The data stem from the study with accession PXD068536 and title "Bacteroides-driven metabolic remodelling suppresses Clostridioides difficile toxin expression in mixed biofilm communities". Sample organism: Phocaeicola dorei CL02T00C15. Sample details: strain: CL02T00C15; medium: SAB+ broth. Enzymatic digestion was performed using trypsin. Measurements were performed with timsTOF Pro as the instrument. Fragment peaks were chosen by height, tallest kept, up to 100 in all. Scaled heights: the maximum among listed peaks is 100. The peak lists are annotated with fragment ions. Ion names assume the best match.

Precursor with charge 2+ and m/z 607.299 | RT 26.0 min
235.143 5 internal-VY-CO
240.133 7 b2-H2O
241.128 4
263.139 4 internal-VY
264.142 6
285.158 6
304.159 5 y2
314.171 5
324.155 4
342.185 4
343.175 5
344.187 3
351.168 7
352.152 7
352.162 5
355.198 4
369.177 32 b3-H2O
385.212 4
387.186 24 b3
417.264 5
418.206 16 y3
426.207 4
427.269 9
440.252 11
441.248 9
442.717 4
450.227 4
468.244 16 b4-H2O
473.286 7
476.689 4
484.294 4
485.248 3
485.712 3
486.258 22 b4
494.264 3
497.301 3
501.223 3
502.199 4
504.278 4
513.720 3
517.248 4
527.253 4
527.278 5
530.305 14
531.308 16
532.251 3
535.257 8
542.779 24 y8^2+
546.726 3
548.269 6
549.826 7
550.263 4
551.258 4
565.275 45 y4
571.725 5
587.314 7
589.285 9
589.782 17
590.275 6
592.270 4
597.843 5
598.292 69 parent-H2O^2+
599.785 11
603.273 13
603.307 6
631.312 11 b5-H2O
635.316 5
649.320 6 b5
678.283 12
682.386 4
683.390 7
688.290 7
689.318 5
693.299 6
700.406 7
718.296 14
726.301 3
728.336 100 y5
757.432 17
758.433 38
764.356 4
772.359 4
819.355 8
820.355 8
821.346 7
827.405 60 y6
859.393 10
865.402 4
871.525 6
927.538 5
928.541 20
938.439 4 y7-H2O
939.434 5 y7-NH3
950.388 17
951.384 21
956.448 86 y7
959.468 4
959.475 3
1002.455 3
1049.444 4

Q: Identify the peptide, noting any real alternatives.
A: EKEVYFNER
Confidence: secure